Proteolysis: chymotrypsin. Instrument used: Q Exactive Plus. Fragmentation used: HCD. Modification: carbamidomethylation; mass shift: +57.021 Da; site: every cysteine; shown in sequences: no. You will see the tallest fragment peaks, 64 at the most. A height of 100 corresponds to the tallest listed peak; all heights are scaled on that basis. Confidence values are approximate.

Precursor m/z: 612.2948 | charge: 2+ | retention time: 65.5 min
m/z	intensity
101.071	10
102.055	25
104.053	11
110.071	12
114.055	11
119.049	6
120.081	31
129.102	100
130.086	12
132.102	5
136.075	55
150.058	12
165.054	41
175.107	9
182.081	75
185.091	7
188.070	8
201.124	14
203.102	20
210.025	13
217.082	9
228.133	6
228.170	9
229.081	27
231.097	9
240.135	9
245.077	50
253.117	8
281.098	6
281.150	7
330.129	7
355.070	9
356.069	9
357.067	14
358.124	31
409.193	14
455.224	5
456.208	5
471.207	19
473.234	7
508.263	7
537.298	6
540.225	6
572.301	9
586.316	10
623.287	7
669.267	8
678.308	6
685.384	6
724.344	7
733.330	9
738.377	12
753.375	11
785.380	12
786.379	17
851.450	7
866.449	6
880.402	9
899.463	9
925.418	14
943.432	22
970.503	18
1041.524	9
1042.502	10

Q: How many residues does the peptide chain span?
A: 10 residues in total.

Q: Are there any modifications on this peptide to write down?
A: Modified: yes (acetylation on the N-terminus).

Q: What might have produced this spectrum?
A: [+42.0106]-ADELSEKQVY
Estimated confidence: very high

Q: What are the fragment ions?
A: 101.071 is Imm-Q, 102.055 is Imm-E, 114.055 is b(1), 136.075 is Imm-Y, 182.081 is y(1), 229.081 is b(2), 281.150 is y(2), 330.129 is a(3), 358.124 is b(3), 471.207 is b(4), 473.234 is internal SEKQ, 537.298 is y(4), 540.225 is b(5)-18, 669.267 is b(6)-18, 753.375 is y(6), 925.418 is b(8)-18, 943.432 is b(8), 1042.502 is b(9)

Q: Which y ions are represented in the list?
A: y1, y2, y4 and y6.

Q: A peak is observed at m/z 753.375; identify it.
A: The peak at m/z 753.375 is assigned to y(6), which represents the last 6 residues (SEKQVY), charge 1+.

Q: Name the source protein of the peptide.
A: Caveolin-1 (CAV1, Q03135), residues 33 to 42.